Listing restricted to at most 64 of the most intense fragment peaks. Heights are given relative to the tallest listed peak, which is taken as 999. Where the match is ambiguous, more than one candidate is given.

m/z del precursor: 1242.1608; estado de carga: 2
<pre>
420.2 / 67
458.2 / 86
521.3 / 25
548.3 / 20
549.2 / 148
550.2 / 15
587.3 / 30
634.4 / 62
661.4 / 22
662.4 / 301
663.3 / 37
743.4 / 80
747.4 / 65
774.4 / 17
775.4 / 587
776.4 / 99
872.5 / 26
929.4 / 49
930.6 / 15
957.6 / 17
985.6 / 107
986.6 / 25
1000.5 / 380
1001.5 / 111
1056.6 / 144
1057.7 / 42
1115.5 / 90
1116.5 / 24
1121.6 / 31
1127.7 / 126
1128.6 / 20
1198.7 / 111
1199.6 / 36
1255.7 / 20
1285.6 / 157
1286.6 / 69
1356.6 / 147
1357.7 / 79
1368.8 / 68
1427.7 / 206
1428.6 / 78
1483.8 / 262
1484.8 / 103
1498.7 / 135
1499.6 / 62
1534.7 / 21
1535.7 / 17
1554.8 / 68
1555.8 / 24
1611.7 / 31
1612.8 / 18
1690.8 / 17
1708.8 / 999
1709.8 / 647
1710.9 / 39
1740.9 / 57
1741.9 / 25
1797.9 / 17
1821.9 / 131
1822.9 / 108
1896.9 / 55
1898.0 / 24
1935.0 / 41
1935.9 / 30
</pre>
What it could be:
* [TMTpro]-DELLPLAAAGLDAWGVEPADR (near certain, 99%)
Modified residues: a TMTpro tag on the N-terminus | Elemental formula: C105[13C]7H176N26[15N]2O35 | Calculated monoisotopic mass: 2482.3028 Da | Intensity explained: 98% | Backbone bonds with an ion: 17 of 20 | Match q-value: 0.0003 | Protein match: Glutamate--cysteine ligase (KY5_1104c, A0A291Q3E0) | Position in protein: 415-435 | Observed mass: 2482.307 Da | Residues the ladder does not order: P18-R21
Annotated peaks:
| m/z | ion |
|---|---|
| 1708.8 | y17 |
| 1709.8 | y17 isotope |
| 775.4 | b4 |
| 1000.5 | y9 |
| 662.4 | b3 |
| 1483.8 | b12 |
| 1427.7 | y14 |
| 1285.6 | y12 |
| 549.2 | b2 |
| 1356.6 | y13 |
| 1056.6 | b7 |
| 1498.7 | y15 |
| 1821.9 | y18 |
| 1127.7 | b8 |
| 1198.7 | b9 |
| 1001.5 | y9 isotope |
| 1822.9 | y18 isotope |
| 985.6 | b6 |
| 1484.8 | b12 isotope |
| 776.4 | b4 isotope |
| 1115.5 | y10 |
| 458.2 | y4 |
| 743.4 | y7 |
| 1357.7 | y13 isotope |
| 1428.6 | y14 isotope |
| 1286.6 | y12 isotope |
| 1554.8 | b13 |
| 1368.8 | b11 |
| 420.2 | b1 |
| 747.4 | a4 |
| 1499.6 | y15 isotope |
| 634.4 | a3 |
| 1740.9 | b14 |
| 1896.9 | b16 |
| 929.4 | y8 |
| 1057.7 | b7 isotope |
| 1935.0 | y19 |
| 663.3 | b3 isotope |
| 1199.6 | b9 isotope |
| 1611.7 | y16 |
| 1935.9 | y19 isotope |
| 587.3 | y5 |
| 872.5 | b5 |
| 521.3 | a2 |
| 1741.9 | b14 isotope |
| 986.6 | b6 isotope |
| 1898.0 | b16 isotope |
| 1116.5 | y10 isotope |
| 1555.8 | b13 isotope |
| 1255.7 | b10 |
| 1128.6 | b8 isotope |
| 1612.8 | y16 isotope |
| 957.6 | a6 |
| 1797.9 | b15 |
| 1690.8 | y17-H2O |
| 550.2 | b2 isotope |
| 930.6 | y8 isotope |

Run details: The sample material stems from Streptomyces formicae. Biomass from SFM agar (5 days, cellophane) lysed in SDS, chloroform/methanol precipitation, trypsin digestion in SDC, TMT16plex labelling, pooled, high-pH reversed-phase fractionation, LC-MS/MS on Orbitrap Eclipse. Digestion: trypsin. Fragmentation was carried out by CID, with Orbitrap Eclipse as the instrument. Fragment tolerance: 0.5 m/z.